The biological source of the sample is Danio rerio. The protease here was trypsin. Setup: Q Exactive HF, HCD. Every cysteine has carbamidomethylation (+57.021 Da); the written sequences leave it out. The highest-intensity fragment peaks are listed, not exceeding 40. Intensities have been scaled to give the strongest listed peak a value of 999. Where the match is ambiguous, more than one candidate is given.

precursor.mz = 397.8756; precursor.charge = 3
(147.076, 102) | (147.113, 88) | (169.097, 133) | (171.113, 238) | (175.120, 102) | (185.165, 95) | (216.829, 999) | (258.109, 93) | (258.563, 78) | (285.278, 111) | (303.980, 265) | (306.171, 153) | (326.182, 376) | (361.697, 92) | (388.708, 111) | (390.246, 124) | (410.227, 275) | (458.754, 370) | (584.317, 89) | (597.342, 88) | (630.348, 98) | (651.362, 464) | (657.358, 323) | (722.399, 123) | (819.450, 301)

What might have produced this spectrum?
SSTPPAPEHLR [0.99]

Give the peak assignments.
175.120 y1, 651.362 y5, 326.182 y5²⁺, 722.399 y6, 361.697 y6²⁺, 819.450 y7, 410.227 y7²⁺, 458.754 y8²⁺, 306.171 y8³⁺, 258.109 b3-H2O, 147.076 a2, 169.097 int(PA)